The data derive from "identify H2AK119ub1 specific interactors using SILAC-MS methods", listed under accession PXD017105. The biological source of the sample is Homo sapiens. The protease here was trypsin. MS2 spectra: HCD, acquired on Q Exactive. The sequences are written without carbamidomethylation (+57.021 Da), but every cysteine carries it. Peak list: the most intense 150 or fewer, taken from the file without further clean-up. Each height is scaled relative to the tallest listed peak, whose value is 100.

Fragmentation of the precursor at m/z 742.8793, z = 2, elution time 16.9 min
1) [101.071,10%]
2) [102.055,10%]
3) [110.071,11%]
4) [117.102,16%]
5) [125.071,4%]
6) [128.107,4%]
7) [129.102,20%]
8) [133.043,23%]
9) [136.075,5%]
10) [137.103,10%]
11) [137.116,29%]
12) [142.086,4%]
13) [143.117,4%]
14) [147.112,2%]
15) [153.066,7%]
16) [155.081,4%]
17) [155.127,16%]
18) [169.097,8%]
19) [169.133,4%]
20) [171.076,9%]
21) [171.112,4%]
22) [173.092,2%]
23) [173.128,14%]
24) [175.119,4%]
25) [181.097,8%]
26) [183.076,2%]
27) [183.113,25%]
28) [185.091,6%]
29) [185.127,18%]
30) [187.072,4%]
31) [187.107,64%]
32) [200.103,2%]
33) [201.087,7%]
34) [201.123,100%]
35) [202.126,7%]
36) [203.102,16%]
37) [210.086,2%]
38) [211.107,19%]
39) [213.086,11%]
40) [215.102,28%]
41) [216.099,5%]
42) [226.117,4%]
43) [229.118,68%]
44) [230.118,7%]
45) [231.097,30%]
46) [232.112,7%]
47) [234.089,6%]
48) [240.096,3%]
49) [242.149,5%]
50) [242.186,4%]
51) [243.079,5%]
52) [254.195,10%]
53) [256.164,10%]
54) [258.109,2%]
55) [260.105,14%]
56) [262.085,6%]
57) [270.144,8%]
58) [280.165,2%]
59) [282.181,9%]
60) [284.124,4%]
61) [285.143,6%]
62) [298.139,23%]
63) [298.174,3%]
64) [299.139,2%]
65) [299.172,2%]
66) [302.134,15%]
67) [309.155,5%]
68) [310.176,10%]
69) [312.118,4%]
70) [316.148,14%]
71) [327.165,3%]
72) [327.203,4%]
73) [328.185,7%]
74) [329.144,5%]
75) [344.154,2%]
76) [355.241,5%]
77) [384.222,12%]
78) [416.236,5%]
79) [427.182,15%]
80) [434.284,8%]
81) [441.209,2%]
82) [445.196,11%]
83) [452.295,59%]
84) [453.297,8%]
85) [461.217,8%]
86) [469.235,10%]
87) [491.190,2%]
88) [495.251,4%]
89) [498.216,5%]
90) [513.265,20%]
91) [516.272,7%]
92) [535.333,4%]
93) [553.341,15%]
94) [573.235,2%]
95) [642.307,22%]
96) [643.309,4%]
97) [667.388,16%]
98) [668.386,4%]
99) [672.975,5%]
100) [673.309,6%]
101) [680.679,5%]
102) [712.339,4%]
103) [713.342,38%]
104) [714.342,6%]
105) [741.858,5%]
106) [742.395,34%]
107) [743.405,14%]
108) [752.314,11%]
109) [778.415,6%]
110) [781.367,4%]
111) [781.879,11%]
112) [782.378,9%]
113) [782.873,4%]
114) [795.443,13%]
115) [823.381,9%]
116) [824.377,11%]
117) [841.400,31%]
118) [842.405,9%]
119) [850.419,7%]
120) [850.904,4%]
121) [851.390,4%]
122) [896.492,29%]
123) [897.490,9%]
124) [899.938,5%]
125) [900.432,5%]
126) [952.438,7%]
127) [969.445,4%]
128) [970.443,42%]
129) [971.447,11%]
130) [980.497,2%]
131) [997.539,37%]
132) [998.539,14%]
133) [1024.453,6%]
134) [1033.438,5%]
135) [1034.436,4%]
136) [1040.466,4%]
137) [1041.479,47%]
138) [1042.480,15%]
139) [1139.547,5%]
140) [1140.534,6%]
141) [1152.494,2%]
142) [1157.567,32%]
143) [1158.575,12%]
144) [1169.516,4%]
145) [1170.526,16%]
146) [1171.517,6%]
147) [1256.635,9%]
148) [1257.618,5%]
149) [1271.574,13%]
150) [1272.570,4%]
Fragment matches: 155.127 [y1], 254.195 [y2], 355.241 [y3], 452.295 [y4], 553.341 [y5], 667.388 [y6], 795.443 [y7], 896.492 [y8], 997.539 [y9], 1157.567 [y10], 1256.635 [y11], 229.118 [b2], 328.185 [b3], 137.116 [y1-H2O], 434.284 [y4-H2O], 535.333 [y5-H2O], 778.415 [y7-NH3], 1139.547 [y10-H2O], 1140.534 [y10-NH3], 211.107 [b2-H2O], 310.176 [b3-H2O], 102.055 [a1], 201.123 [a2], 280.165 [internal-PTV-H2O], 298.174 [internal-PTV], 344.154 [internal-TQN], 441.209 [internal-QNTP], 491.190 [internal-CTTQ], 101.071 [Imm-Q], 133.043 [Imm-C(cam)], 202.126 [a2 M+1], 230.118 [b2 M+1], 453.297 [y4 M+1], 668.386 [y6 M+1], 897.490 [y8 M+1], 998.539 [y9 M+1], 1158.575 [y10 M+1]
Candidate peptides:
1. EVVCTTQNTPTVK[Label:13C(6)15N(2)] [99%]
PTMs: a heavy SILAC label on K13
Theoretical neutral mass: 1483.7432 Da
Precursor error: +0.6 ppm
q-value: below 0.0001
From protein: RecQ-like DNA helicase BLM (BLM, P54132)
Protein positions: 117-129
Species: Homo sapiens
Measured neutral mass: 1483.744 Da